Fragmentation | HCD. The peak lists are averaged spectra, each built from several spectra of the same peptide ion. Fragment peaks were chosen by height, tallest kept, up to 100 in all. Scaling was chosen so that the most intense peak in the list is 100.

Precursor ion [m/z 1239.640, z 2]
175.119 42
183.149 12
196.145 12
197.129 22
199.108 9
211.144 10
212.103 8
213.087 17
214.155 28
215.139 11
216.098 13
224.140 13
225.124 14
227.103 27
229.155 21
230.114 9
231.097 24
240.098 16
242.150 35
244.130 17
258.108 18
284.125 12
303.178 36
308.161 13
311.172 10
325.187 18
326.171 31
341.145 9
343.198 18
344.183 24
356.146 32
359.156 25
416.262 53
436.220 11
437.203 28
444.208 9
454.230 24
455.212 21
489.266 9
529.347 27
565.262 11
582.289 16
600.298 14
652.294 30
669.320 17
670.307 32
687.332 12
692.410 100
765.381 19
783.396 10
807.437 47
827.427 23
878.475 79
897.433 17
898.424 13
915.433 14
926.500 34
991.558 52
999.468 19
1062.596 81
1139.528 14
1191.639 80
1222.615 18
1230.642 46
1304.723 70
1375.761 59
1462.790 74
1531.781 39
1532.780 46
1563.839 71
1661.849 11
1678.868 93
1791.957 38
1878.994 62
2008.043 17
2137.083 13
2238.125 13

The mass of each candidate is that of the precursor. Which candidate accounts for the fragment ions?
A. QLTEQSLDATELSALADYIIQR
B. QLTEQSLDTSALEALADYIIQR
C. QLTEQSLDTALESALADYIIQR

B, i.e. QLTEQSLDTSALEALADYIIQR.

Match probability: 99%
Ions assigned: y_5 = 692.41; y_15 = 1678.87; y_9 = 1062.60; y_10 = 1191.64; y_7 = 878.48; y_13 = 1462.79; y_14 = 1563.84; y_11 = 1304.72; y_17 = 1878.99; y_12 = 1375.76; y_3 = 416.26; y_8 = 991.56; y_6 = 807.44; parent-H2O²⁺ = 1230.64; y_1 = 175.12; y_16 = 1791.96; y_2 = 303.18; b_2 = 242.15; b_6-NH3 = 670.31; b_3-NH3 = 326.17; a_2 = 214.16; y_4 = 529.35; int TEQ = 359.16; b_4-H2O = 454.23; int LTE = 344.18; int TE = 231.10; int LT-H2O = 197.13; b_4-NH3 = 455.21; b_9-NH3 = 999.47; b_3-H2O = 325.19; b_3 = 343.20; int EQ = 258.11; int TE-H2O = 213.09; b_6-H2O = 669.32; b_8-H2O = 897.43; b_5-H2O = 582.29; int EQ-H2O = 240.10; b_5 = 600.30; b_2-NH3 = 225.12; b_2-H2O = 224.14; b_8-NH3 = 898.42; int QS = 216.10; b_6 = 687.33; y_15-NH3 = 1661.85; int LT = 215.14; b_7-NH3 = 783.40; int EQ-CO = 230.11; int TEQ-H2O = 341.15; int QSLD = 444.21